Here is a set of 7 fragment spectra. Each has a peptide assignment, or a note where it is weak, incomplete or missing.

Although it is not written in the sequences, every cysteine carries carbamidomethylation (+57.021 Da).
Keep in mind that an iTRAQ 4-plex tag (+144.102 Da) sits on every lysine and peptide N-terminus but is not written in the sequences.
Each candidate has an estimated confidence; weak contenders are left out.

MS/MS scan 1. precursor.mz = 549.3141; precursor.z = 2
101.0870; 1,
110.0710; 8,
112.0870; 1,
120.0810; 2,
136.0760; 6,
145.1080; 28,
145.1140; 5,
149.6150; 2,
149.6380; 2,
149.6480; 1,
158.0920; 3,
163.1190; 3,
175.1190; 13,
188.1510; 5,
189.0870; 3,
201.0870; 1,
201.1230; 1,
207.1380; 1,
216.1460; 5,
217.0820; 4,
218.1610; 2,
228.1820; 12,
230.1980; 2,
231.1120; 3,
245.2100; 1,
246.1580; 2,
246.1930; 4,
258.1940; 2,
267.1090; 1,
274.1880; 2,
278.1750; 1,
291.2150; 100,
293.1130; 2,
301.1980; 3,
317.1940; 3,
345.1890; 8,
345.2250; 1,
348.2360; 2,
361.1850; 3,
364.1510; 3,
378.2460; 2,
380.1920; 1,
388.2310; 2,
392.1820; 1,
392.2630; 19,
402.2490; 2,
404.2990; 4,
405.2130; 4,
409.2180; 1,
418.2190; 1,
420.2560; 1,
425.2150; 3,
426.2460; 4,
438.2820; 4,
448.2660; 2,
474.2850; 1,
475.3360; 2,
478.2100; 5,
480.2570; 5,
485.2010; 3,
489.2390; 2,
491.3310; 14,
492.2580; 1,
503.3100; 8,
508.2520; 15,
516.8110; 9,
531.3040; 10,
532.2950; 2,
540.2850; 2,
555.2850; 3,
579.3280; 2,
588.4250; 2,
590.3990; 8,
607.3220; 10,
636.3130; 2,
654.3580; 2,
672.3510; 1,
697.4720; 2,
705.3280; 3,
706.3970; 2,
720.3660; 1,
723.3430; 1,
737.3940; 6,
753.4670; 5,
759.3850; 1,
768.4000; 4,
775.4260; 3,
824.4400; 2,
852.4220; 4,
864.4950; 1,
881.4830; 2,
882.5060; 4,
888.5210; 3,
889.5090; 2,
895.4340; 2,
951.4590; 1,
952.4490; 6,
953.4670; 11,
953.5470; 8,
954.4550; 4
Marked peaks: none made
Sequence: unassigned

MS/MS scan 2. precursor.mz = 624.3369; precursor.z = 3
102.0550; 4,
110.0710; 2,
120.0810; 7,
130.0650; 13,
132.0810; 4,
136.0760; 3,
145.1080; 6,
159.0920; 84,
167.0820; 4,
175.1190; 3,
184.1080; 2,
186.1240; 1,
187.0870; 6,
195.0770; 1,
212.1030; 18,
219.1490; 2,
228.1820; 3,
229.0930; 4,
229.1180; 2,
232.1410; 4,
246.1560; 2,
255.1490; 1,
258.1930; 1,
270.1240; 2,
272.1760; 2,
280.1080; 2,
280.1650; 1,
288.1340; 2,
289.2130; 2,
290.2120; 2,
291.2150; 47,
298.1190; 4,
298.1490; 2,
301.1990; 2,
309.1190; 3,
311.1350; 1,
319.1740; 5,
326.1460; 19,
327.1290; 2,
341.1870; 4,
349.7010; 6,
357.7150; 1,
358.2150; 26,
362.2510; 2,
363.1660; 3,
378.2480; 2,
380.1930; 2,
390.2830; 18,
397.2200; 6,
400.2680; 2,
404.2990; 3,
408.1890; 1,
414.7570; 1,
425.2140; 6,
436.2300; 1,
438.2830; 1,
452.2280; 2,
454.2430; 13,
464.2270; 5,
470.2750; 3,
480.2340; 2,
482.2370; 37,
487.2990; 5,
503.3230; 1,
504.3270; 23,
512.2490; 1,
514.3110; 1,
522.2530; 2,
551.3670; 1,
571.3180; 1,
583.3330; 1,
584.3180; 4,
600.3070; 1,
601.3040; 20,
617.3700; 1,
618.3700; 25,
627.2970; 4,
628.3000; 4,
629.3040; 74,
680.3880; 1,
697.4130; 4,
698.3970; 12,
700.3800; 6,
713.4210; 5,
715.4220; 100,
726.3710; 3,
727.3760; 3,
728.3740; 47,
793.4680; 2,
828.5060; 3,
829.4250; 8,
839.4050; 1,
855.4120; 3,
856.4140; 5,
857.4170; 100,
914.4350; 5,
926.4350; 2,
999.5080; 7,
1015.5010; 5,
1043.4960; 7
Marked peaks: none made
Sequence: no reliable match

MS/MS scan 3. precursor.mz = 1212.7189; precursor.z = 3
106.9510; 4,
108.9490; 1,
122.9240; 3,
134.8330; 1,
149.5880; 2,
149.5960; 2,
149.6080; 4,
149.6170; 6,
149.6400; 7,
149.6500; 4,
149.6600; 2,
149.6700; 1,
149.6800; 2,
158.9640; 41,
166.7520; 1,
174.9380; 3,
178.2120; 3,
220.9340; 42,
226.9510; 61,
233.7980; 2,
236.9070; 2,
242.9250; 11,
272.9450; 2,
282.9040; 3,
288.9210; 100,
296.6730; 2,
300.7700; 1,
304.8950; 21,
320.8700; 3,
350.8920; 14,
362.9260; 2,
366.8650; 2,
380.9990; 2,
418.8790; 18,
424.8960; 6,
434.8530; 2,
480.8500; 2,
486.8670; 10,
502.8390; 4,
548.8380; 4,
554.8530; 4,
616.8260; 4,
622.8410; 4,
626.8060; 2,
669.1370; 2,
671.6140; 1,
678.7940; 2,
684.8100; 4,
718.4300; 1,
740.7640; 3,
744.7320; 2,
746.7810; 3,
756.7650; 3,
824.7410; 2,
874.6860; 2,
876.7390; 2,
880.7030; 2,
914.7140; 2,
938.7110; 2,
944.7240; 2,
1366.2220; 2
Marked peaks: none made
Sequence: none found

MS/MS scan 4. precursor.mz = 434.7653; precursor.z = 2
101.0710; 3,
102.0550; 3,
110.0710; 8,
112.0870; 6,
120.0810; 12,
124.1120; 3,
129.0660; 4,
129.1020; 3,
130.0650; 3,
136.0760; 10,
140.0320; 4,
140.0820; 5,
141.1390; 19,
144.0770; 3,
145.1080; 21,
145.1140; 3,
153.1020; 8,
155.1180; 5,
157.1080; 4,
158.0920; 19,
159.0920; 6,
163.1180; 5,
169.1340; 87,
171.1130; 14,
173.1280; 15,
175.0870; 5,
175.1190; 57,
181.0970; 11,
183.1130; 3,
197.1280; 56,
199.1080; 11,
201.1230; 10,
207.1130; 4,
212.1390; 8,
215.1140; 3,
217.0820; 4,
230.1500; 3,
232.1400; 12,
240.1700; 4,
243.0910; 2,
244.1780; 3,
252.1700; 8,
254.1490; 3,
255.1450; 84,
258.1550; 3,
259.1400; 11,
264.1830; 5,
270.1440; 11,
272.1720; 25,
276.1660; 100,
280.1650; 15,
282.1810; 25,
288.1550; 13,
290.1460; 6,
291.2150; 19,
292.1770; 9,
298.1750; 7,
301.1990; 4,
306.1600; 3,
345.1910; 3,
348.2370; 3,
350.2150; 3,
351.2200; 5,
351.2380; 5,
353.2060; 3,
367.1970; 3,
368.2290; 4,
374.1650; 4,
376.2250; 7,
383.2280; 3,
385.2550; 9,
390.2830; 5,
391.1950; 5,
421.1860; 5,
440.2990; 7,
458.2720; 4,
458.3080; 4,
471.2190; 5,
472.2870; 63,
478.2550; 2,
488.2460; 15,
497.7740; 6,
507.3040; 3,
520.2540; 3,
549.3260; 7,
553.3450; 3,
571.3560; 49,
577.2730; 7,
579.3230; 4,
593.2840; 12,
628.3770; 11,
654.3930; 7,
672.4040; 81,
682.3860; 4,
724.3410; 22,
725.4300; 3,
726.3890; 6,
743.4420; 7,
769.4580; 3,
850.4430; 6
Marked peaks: none made
Sequence: none found

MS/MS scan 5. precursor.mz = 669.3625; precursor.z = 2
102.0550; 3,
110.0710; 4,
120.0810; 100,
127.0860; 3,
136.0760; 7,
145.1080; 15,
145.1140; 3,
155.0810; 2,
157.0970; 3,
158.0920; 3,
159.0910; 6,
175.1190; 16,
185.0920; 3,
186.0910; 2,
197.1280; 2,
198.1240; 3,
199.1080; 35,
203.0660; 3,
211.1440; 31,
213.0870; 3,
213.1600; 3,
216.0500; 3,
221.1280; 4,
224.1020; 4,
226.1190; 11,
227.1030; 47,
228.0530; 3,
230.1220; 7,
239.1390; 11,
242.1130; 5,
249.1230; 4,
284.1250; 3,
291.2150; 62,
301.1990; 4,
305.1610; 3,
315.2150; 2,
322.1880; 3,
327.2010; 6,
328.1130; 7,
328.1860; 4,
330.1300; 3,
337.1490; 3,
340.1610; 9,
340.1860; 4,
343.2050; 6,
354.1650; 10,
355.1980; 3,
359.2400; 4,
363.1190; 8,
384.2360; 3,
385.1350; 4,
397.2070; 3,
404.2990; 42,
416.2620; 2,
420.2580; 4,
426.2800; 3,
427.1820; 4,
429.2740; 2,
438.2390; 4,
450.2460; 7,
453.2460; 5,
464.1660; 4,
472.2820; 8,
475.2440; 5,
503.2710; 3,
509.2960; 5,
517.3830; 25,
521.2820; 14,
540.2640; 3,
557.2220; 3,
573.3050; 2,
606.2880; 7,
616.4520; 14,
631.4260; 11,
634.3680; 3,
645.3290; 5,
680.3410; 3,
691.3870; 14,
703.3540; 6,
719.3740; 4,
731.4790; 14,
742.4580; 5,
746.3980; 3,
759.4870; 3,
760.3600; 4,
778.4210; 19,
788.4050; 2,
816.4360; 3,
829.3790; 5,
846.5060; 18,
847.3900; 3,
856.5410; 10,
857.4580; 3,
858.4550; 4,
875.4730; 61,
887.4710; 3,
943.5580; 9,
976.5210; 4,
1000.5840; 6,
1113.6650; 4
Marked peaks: none made
Sequence: none found

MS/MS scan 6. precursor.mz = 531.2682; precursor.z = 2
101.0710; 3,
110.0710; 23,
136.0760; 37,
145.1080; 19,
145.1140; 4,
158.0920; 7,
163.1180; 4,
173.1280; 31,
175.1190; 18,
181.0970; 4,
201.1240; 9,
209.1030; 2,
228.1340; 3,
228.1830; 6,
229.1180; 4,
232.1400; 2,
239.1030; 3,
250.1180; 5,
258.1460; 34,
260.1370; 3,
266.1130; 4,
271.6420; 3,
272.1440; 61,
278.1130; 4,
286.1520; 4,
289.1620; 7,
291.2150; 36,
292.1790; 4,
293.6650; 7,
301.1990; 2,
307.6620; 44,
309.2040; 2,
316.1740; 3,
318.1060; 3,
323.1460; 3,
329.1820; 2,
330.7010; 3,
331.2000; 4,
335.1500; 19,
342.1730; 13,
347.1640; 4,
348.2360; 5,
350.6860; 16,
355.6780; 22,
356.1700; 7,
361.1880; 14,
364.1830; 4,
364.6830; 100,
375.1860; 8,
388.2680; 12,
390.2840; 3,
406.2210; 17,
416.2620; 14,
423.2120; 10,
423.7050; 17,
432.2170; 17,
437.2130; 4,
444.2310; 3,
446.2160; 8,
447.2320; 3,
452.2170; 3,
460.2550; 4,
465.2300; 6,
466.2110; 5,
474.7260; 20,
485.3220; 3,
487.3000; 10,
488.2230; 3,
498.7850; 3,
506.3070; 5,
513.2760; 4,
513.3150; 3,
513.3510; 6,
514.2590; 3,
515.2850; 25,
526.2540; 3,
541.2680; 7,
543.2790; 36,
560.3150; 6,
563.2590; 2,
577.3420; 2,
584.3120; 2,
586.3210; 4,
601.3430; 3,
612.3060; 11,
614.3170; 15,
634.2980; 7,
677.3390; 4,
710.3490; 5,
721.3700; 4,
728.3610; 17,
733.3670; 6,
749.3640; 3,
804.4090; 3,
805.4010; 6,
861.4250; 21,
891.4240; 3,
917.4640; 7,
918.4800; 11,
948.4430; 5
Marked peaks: none made
Sequence: unidentified

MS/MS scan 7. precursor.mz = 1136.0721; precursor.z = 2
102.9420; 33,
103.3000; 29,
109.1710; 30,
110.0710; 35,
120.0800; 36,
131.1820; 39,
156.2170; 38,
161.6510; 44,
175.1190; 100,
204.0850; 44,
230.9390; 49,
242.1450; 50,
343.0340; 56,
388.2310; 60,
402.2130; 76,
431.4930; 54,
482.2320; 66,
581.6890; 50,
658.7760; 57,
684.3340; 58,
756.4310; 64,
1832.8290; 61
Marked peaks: none made
Sequence: no reliable match

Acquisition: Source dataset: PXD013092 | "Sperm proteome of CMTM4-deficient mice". Organism(s): Mus musculus. The peptides result from digestion with trypsin. Source instrument: Q Exactive.